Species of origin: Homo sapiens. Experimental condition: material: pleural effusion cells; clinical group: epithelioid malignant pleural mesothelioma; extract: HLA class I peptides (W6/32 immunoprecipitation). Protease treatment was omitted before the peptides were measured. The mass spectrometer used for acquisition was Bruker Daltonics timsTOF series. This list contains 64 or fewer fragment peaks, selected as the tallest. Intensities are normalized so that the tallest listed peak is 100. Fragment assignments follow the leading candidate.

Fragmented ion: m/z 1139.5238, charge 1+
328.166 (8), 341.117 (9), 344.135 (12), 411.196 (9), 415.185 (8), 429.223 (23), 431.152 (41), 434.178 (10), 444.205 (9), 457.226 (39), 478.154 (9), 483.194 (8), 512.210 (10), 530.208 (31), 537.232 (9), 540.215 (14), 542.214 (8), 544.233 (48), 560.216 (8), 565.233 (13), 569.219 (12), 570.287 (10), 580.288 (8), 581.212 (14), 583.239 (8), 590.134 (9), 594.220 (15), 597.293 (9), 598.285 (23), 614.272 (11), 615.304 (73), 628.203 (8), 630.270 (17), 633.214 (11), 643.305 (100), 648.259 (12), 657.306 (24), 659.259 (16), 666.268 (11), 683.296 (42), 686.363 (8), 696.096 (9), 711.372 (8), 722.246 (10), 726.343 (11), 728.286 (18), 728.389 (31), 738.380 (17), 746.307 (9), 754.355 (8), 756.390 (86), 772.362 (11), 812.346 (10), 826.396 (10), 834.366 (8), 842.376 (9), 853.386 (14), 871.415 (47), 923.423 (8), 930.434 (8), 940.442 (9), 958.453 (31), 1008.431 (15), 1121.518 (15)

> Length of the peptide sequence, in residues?
9 residues.

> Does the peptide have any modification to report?
Negative.

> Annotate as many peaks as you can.
431.152 -> int(DEW), 457.226 -> b4, 544.233 -> int(DEWL), 615.304 -> a5, 643.305 -> b5, 683.296 -> y5, 728.389 -> a6, 738.380 -> b6-H2O, 756.390 -> b6, 812.346 -> y6, 871.415 -> b7, 940.442 -> b8-H2O, 958.453 -> b8, 1008.431 -> y8-H2O, 1121.518 -> parent-H2O

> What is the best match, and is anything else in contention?
LVDEWLDSY - 99%

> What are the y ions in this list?
y5 and y6.